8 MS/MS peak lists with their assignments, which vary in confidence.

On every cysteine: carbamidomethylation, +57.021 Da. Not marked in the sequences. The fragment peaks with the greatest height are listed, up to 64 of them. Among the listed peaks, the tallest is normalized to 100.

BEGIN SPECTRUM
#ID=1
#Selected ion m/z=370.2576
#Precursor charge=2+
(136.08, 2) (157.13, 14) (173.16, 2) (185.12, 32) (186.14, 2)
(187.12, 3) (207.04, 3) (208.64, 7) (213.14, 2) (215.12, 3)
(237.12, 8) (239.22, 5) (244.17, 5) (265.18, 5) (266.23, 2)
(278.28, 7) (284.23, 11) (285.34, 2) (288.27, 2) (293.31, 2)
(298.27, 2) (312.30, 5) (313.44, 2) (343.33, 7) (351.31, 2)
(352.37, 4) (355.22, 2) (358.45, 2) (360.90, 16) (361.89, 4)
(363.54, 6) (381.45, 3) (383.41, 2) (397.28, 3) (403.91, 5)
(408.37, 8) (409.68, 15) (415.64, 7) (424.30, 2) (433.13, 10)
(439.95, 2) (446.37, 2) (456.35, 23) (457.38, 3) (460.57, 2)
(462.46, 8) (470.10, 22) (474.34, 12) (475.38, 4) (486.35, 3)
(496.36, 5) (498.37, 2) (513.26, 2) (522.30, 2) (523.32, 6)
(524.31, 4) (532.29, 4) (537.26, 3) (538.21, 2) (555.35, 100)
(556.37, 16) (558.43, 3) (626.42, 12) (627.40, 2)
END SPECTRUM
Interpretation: LAVIVPK (confidence 99%)
Formula: C36H66N8O8
Precursor neutral mass: 738.501 Da
Order taken from the database: P6-K7
Explained peaks:
  555.35 y5
  185.12 b2
  456.35 y4
  556.37 y5 13C
  157.13 a2
  626.42 y6
  284.23 b3
  343.33 y3
  496.36 b5
  244.17 y2
  397.28 b4
  457.38 y4 13C
  627.40 y6 13C

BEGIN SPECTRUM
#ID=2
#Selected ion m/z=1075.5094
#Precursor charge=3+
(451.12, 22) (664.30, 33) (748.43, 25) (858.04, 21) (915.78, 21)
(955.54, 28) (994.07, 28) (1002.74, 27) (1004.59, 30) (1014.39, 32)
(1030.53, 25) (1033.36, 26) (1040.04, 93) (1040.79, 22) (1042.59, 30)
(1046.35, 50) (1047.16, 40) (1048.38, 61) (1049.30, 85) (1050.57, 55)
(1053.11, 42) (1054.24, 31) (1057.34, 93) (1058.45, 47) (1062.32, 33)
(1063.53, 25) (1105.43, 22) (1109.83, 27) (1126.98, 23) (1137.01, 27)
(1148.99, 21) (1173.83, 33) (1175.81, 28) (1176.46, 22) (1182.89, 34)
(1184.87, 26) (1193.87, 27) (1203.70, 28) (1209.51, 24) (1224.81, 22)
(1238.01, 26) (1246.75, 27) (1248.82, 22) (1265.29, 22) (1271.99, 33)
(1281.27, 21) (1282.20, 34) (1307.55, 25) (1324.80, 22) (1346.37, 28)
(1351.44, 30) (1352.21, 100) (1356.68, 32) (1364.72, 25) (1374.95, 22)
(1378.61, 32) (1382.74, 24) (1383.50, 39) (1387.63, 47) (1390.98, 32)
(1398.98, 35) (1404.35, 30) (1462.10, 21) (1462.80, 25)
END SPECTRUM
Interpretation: DSQISDTGNLQDTSGLATENLESLAAAAFER (confidence 60%); anything else (confidence 40%)
Precursor neutral mass: 3223.506 Da
Explained peaks:
  1352.21 b27²⁺
  1387.63 b28²⁺
  664.30 y6
  1390.98 y27²⁺
  1378.61 b28-H2O²⁺
  1033.36 y20²⁺
  1462.80 b14
  451.12 y3
  1281.27 b25²⁺ or y25-H2O²⁺

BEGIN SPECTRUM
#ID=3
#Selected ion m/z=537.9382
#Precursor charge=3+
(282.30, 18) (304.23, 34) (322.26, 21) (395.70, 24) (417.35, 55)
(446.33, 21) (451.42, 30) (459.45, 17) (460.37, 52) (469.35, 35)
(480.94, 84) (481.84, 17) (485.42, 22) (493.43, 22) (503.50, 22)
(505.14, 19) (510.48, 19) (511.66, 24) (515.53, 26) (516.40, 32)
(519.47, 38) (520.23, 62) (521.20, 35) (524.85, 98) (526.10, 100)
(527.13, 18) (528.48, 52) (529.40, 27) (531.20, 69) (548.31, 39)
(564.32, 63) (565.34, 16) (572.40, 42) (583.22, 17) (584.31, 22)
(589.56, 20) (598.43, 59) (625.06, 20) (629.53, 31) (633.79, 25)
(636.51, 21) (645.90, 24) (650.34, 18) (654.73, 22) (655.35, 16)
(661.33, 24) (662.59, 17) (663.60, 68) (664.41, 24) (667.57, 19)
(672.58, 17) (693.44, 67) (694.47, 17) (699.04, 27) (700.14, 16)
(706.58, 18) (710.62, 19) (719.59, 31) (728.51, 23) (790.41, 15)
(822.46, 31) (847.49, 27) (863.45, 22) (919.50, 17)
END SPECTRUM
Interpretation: KSPGVSSFEEFLER (confidence 99%)
Formula: C72H110N18O24
Precursor neutral mass: 1610.793 Da
Order taken from the database: K1-S2, G4-V5
Explained peaks:
  524.85 b10²⁺
  693.44 y5
  564.32 y4
  598.43 b11²⁺
  417.35 y3
  460.37 b9²⁺
  572.40 y9²⁺
  469.35 b5
  304.23 y2
  719.59 b13²⁺
  822.46 y6
  699.04 y12²⁺
  645.90 b12-H2O²⁺
  395.70 b8²⁺
  485.42 y7²⁺
  322.26 b7²⁺
  650.34 y11²⁺
  919.50 b9
  694.47 y5 13C
  565.34 y4 13C
  790.41 b8

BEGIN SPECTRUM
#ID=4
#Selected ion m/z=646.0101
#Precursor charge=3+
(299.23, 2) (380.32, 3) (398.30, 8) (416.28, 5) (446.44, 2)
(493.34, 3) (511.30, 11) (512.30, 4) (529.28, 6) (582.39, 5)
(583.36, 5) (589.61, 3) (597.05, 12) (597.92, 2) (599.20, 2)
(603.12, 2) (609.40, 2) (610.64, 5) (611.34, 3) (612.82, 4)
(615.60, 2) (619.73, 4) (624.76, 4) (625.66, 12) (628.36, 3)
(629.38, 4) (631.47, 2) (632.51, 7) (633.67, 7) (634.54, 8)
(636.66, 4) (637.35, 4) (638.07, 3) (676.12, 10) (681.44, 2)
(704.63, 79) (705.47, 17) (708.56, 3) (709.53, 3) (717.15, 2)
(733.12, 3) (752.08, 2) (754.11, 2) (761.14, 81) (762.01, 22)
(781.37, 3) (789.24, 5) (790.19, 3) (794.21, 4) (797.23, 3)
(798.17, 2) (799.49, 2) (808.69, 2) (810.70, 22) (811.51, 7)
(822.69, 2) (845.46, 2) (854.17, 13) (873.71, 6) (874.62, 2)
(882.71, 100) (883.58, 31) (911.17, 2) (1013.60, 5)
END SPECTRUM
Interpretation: TAGSVLGSGLQAFITDRDK (confidence 90%)
Formula: C83H138N24O29
Precursor neutral mass: 1935.008 Da
Order taken from the database: T1-A2, S8-K19
Explained peaks:
  882.71 y17²⁺
  761.14 y14²⁺
  704.63 y13²⁺
  810.70 y15²⁺
  854.17 y16²⁺
  511.30 b6-H2O
  676.12 y12²⁺
  398.30 b5-H2O
  529.28 b6
  416.28 b5
  512.30 b6-H2O 13C
  299.23 b4-H2O

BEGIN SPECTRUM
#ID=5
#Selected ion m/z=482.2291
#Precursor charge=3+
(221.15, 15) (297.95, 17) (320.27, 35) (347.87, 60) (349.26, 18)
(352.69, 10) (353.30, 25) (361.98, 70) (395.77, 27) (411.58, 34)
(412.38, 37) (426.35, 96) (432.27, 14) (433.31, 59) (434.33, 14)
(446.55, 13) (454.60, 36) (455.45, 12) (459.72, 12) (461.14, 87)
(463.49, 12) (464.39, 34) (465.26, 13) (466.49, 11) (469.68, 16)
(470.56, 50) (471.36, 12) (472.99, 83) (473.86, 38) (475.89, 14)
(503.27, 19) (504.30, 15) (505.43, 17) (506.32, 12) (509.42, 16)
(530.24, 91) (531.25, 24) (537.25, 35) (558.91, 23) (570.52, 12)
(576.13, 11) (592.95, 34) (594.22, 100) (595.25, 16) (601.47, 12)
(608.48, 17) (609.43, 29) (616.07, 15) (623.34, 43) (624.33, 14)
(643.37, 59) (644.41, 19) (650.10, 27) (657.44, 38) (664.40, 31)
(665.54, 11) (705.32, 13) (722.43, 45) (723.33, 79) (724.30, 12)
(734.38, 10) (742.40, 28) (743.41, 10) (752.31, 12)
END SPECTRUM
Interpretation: SVHDALVEGGMSDK (confidence 99%)
Formula: C59H97N17O23S
Precursor neutral mass: 1443.665 Da
Order taken from the database: S1-L6, G10-M11, S12-D13
Explained peaks:
  594.22 y6
  426.35 b8²⁺
  723.33 y7
  361.98 b7²⁺ or y7²⁺
  722.43 b7
  623.34 b6
  454.60 b9²⁺
  537.25 y5
  411.58 y8²⁺
  650.10 b13²⁺
  349.26 y3
  595.25 y6 13C
  624.33 b6 13C
  724.30 y7 13C

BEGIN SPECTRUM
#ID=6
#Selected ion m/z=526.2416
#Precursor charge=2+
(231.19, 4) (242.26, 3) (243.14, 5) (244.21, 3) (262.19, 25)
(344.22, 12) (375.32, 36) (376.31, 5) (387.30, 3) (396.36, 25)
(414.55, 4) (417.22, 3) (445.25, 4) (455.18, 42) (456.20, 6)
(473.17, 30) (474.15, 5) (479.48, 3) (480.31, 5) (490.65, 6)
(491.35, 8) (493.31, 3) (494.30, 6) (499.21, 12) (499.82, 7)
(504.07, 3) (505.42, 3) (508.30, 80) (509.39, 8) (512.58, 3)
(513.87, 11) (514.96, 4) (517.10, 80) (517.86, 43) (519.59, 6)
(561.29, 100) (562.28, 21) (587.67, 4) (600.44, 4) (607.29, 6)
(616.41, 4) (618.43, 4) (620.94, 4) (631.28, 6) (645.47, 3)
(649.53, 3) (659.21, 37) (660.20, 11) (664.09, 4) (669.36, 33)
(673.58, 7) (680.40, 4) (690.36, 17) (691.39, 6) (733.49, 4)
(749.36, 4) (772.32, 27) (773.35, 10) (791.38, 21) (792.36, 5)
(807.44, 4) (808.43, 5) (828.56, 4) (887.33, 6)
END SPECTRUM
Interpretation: EMTEWLDK (confidence 99%)
Formula: C46H70N10O16S
Precursor neutral mass: 1050.469 Da
Order taken from the database: E1-M2, D7-K8
Explained peaks:
  561.29 y4
  517.10 precursor-H2O²⁺
  659.21 b5-H2O
  375.32 y3
  473.17 b4-H2O
  772.32 b6-H2O
  396.36 y6²⁺
  262.19 y2
  791.38 y6
  562.28 y4 13C
  690.36 y5
  344.22 b3-H2O
  660.20 b5-H2O 13C
  773.35 b6-H2O 13C
  491.35 b4
  691.39 y5 13C
  887.33 b7-H2O
  376.31 y3 13C
  474.15 b4-H2O 13C
  792.36 y6 13C
  243.14 b2-H2O

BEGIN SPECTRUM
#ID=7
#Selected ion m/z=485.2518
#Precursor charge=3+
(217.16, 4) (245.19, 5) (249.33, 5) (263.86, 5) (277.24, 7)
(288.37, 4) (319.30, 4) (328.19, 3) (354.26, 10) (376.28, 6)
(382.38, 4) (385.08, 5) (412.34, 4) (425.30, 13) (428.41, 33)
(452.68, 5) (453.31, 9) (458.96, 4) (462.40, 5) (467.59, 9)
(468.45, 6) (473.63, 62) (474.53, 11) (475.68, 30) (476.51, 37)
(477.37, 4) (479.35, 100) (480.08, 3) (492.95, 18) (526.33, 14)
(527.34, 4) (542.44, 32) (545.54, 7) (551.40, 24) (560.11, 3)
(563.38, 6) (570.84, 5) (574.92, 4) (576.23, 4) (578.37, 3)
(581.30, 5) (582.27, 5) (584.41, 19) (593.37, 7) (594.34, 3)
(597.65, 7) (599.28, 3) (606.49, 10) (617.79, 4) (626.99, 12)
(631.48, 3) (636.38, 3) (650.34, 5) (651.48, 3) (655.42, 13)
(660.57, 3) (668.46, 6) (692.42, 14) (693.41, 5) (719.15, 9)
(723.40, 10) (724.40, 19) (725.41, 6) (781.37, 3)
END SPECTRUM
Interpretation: QNQVESLETHLR (confidence 99%)
Formula: C60H100N20O22
Precursor neutral mass: 1452.734 Da
Order taken from the database: Q1-N2, S6-L7, L11-R12
Explained peaks:
  479.35 precursor-H2O³⁺
  428.41 y7²⁺
  542.44 y9²⁺
  492.95 y8²⁺
  526.33 y4
  655.42 y5
  425.30 y3
  606.49 y10²⁺
  354.26 b3-NH3
  453.31 b4-NH3
  581.30 b5-H2O
  527.34 y4 13C
  288.37 y2
  599.28 b5

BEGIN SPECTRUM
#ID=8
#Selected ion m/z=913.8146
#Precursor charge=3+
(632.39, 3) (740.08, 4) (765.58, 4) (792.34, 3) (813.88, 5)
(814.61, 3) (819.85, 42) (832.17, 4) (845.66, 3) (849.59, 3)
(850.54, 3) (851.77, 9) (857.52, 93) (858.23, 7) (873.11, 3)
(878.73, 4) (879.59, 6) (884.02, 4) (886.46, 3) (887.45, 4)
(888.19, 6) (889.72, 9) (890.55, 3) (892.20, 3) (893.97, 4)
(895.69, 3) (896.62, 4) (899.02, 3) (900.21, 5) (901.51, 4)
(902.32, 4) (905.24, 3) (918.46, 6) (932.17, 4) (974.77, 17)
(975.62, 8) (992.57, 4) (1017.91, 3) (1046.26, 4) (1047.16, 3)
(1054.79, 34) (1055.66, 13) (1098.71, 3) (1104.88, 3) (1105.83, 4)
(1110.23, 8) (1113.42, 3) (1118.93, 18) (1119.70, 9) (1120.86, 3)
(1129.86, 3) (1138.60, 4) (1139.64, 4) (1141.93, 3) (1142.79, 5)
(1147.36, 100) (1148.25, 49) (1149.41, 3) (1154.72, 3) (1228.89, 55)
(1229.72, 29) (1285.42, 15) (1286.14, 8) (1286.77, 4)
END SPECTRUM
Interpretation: AVLYGQCIGDAIGLLTEFLTKEEAK (confidence 90%)
Formula: C123H199N29O39S
Precursor neutral mass: 2738.422 Da
Order taken from the database: A1-V2, I8-G9, D10-K25
Explained peaks:
  1147.36 y21²⁺
  857.52 y23³⁺
  1228.89 y22²⁺
  819.85 y22³⁺
  1054.79 y19²⁺
  1118.93 y20²⁺
  974.77 y18²⁺
  1285.42 y23²⁺
  889.72 y16²⁺
  792.34 b7
  632.39 b6

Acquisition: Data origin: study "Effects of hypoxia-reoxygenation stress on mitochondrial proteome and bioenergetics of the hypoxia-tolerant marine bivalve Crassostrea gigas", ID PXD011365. The biological source of the sample is Magallana gigas. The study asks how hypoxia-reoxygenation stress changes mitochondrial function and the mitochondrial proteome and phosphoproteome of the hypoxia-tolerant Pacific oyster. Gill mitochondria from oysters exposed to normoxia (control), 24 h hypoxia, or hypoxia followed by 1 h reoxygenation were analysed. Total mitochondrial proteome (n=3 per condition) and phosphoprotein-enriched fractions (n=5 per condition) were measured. Protease used: trypsin. Fragment masses are of low resolution, good to about 0.5 m/z.